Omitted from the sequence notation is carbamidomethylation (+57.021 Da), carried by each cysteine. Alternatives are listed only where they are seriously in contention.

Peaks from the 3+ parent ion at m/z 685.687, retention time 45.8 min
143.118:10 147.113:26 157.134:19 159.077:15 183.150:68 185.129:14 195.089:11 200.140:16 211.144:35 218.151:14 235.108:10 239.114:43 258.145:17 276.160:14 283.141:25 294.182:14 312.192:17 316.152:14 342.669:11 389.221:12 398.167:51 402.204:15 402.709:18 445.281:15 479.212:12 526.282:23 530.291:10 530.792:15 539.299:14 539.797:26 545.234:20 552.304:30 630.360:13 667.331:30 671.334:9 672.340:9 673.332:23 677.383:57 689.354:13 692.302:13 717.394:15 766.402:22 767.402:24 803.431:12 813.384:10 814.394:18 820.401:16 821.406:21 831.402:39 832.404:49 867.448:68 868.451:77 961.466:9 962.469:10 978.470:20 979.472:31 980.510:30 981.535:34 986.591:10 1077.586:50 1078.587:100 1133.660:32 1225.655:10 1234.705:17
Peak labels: y1 at 147.113, b2 at 159.077, y2-H2O at 258.145, internal PGQ at 283.141, internal PLT-H2O at 294.182, internal PLT at 312.192, internal TVD at 316.152, b7++ at 342.669, internal PGQD at 398.167, internal TVDY at 479.212, y9-H2O++ at 530.291, y9++ at 539.299, internal PGQDF at 545.234, y4 at 552.304, y5 at 667.331, internal PLTVDY at 689.354, internal PGQDFF at 692.302, y6 at 766.402, b8-H2O at 813.384, b8 at 831.402, y7 at 867.448, b9 at 978.470, y9 at 1077.586
Top hit: SAKPGQDFFPLTVDYLEK
Posterior probability: 50%
Next best: SAKPGQDFFPLTVDYIEK (confidence 50%)
The sequence fits with Ile and with Leu.
Likely co-fragmented peptide: HTFSDILLGGLAK (2+), giving y2 at 218.151, b2 at 239.114, y5 at 445.281, y10 at 986.591, y11 at 1133.660, b12 at 1225.655, y12 at 1234.705

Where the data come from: Biological source: Burkholderia sp. H5.7(2011). Cell pellets lysed in SDS buffer with freeze-thaw and bead beating; SDS-PAGE lanes cut into four sections, in-gel trypsin digestion; nanoLC C18 60 min gradient, Q Exactive HF data-dependent MS/MS; three technical replicates. Recorded for this sample: strain: SRS-46; genome: SAMN08567954; material: cells; treatment: untreated (no uranium); dose: 0 µM uranium; time: 1 day; medium: 4 M medium with 0.04% yeast extract. Proteolytic enzyme: trypsin.